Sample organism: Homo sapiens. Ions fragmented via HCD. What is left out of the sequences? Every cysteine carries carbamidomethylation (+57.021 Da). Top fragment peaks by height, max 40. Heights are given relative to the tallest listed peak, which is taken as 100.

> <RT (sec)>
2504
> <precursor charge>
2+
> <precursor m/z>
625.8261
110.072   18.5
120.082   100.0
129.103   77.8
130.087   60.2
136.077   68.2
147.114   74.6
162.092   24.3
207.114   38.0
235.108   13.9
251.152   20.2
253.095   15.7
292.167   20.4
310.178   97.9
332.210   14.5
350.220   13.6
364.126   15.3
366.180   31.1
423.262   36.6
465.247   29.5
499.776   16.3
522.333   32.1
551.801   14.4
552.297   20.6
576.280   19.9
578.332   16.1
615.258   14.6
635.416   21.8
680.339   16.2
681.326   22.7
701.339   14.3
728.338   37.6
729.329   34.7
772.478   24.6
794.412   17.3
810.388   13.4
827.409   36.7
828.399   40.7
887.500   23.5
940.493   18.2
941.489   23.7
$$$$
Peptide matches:
1. FSQ[Deamidated]DHLVIYK	0.55
2. FSQDHLVIYK isolated at M+1	0.40
Either deamidation, or the instrument picked a heavier isotope.
Source protein: ADP-ribose pyrophosphatase, mitochondrial (NUDT9, Q9BW91)
Protein's organism: Homo sapiens
Precursor neutral mass: 1249.638 Da
Fragment annotation for the first candidate: 147.114 y(1) | 310.178 y(2) | 423.262 y(3) | 522.333 y(4) | 635.416 y(5) | 772.478 y(6) | 887.500 y(7) | 552.297 y(9)²⁺ | 235.108 b(2) | 729.329 b(6) | 828.399 b(7) | 941.489 b(8) | 129.103 y(1)-H2O | 130.087 y(1)-NH3 | 292.167 y(2)-H2O | 499.776 y(8)-H2O²⁺ | 810.388 b(7)-H2O | 207.114 a(2) | 251.152 int HL | 253.095 int DH | 350.220 int HLV | 366.180 int DHL | 465.247 int DHLV | 110.072 immonium H | 120.082 immonium F | 136.077 immonium Y